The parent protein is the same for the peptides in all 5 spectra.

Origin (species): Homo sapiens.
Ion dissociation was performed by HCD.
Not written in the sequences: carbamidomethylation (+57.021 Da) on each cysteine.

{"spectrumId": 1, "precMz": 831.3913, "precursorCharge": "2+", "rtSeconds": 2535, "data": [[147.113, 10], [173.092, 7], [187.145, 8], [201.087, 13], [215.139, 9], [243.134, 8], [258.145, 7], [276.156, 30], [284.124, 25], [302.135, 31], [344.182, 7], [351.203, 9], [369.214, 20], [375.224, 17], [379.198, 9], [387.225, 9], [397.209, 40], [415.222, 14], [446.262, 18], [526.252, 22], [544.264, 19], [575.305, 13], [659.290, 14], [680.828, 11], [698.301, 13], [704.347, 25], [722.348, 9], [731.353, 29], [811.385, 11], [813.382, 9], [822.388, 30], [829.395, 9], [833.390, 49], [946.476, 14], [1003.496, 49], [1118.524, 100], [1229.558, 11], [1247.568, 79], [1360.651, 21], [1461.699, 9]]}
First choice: EATLEDGLEEEAVEK
Confidence: high
What each peak is: {"y1": 147.11, "a2": 173.09, "internal-TL-28": 187.15, "b2": 201.09, "internal-TL": 215.14, "internal-LE": 243.13, "y2-18": 258.15, "y2": 276.16, "b3-18": 284.12, "b3": 302.14, "internal-TLE": 344.18, "y3": 375.22, "a4": 387.23, "b4-18": 397.21, "b4": 415.22, "y4": 446.26, "b5-18": 526.25, "b5": 544.26, "y5": 575.31, "b6": 659.29, "y12(2+)": 680.83, "b7-18": 698.30, "y6": 704.35, "y13-18(2+)": 722.35, "y13(2+)": 731.35, "b8-18": 811.39, "precursor-18(2+)": 822.39, "b8": 829.40, "y7": 833.39, "y8": 946.48, "y9": 1003.50, "y10": 1118.52, "y11-18": 1229.56, "y11": 1247.57, "y12": 1360.65, "y13": 1461.70}

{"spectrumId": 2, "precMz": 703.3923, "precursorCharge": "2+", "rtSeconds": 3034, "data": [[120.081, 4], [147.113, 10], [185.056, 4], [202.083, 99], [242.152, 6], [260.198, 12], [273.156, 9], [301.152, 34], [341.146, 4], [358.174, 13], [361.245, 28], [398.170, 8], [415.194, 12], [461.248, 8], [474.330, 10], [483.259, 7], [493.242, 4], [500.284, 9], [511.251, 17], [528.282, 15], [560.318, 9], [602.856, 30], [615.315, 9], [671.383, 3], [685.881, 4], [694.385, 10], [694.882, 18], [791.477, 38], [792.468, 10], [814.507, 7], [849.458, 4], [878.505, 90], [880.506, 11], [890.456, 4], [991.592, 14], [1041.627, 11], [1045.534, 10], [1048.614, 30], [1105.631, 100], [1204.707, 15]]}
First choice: SNVGGLSGM(ox)ILTLK
Confidence: high
What each peak is: {"y1": 147.11, "b2-17": 185.06, "b2": 202.08, "y2": 260.20, "a3": 273.16, "b3": 301.15, "b4-17": 341.15, "b4": 358.17, "y3": 361.25, "b5-17": 398.17, "b5": 415.19, "y4": 474.33, "a6": 500.28, "b6-17": 511.25, "b6": 528.28, "y12(2+)": 602.86, "b7": 615.32, "precursor-18(2+)": 694.39, "precursor-17(2+)": 694.88, "y7": 791.48, "y8-64": 814.51, "y8": 878.51, "y9": 991.59, "b11": 1045.53, "y10": 1048.61, "y11": 1105.63, "y12": 1204.71}

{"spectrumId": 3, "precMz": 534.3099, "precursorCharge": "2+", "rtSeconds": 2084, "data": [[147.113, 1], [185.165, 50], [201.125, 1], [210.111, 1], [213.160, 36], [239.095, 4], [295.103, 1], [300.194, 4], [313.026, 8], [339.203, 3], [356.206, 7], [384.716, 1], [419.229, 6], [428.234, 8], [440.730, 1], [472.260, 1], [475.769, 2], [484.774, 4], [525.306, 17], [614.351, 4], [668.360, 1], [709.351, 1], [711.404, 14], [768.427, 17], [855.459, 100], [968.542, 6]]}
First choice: VLSGPPQLEK
Confidence: high
What each peak is: {"y1": 147.11, "a2": 185.17, "internal-LS": 201.13, "b2": 213.16, "b3": 300.19, "b4-18": 339.20, "y6(2+)": 356.21, "y7(2+)": 384.72, "y8-18(2+)": 419.23, "y8(2+)": 428.23, "y9-18(2+)": 475.77, "y9(2+)": 484.77, "precursor-18(2+)": 525.31, "y5": 614.35, "y6": 711.40, "y7": 768.43, "y8": 855.46, "y9": 968.54}

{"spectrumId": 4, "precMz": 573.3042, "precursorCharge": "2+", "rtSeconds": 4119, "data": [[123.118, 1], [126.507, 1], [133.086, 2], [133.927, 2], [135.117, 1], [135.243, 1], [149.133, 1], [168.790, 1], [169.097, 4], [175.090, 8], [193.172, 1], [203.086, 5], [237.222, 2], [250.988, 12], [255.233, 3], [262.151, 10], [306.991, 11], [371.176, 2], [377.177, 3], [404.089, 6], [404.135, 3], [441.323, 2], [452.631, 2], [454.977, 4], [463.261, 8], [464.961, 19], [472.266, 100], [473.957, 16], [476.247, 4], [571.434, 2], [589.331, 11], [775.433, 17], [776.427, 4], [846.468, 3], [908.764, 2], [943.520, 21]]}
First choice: MAPASVLVDSR
Confidence: high
What each peak is: {"internal-AP": 169.10, "a2": 175.09, "b2": 203.09, "y2": 262.15, "b4": 371.18, "y3": 377.18, "y9-18(2+)": 463.26, "y9(2+)": 472.27, "y4": 476.25, "y5": 589.33, "y7": 775.43, "y8": 846.47, "y9": 943.52}

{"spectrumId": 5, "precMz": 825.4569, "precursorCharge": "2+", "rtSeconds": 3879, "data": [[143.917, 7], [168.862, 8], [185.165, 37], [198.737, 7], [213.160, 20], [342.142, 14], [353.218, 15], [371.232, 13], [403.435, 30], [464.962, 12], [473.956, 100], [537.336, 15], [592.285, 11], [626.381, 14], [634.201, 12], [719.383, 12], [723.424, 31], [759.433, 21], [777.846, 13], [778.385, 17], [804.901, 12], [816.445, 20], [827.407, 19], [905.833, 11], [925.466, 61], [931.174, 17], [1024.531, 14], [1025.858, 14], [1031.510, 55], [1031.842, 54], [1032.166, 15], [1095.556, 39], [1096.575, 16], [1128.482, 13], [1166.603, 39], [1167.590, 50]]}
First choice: VLGTLAAVFVSHLHAD
Confidence: high
What each peak is: {"a2": 185.17, "b2": 213.16, "y3": 342.14, "b4-18": 353.22, "b4": 371.23, "b6-18": 537.34, "y5": 592.29, "b7": 626.38, "y14(2+)": 719.38, "b14(2+)": 723.42, "y7": 778.39, "precursor-18(2+)": 816.45, "y8": 925.47, "y9": 1024.53, "y10": 1095.56, "y11": 1166.60}

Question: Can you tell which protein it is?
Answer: Zinc phosphodiesterase ELAC protein 2 (ELAC2, Q9BQ52).

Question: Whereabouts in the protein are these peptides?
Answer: SNVGGLSGMILTLK (116-129), VLSGPPQLEK (137-146), MAPASVLVDSR (343-353), VLGTLAAVFVSHLHAD (535-550), EATLEDGLEEEAVEK (686-700).

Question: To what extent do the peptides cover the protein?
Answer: Coverage 8% (66/826 residues).